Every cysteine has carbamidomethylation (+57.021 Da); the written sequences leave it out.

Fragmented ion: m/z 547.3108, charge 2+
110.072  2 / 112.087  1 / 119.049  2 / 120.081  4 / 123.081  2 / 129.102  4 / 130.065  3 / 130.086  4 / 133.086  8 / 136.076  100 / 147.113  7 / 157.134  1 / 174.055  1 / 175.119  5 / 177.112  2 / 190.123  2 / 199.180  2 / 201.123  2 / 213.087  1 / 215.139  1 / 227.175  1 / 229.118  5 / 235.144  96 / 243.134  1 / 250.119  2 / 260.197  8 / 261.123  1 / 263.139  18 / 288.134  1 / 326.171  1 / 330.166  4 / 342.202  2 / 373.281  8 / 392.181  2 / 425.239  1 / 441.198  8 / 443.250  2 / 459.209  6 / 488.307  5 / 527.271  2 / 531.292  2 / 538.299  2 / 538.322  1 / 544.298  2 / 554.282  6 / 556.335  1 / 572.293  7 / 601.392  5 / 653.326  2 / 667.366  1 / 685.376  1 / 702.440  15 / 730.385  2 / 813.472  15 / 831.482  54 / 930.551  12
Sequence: YVETLDLLK
Posterior probability: 99%
Could also be: none in contention
Chemical formula: C51H84N10O16 | Cleavages seen: 8 of 8 | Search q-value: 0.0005 | Order taken from the database: none
Peak labels: 147.113 (y1), 260.197 (y2), 373.281 (y3), 488.307 (y4), 601.392 (y5), 702.440 (y6), 831.482 (y7), 930.551 (y8), 263.139 (b2), 392.181 (b3), 129.102 (y1-18), 130.086 (y1-17), 813.472 (y7-18), 235.144 (a2), 199.180 (LL-28 internal), 201.123 (VE-28 internal), 215.139 (TL internal), 227.175 (LL internal), 229.118 (VE internal), 330.166 (VET internal), 342.202 (LDL internal), 443.250 (VETL internal), 459.209 (ETLD internal), 136.076 (imm(Y))

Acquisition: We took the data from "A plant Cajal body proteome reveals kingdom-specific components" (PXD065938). This one is from Nicotiana benthamiana. Sample details: material: leaf; extract: streptavidin-enriched biotinylated proteins; treatment: biotin labelling; method: Q Exactive HF, top7; pooled peak list. Digestion enzyme: trypsin. The software merged each recognised isotope cluster into one peak at charge 1.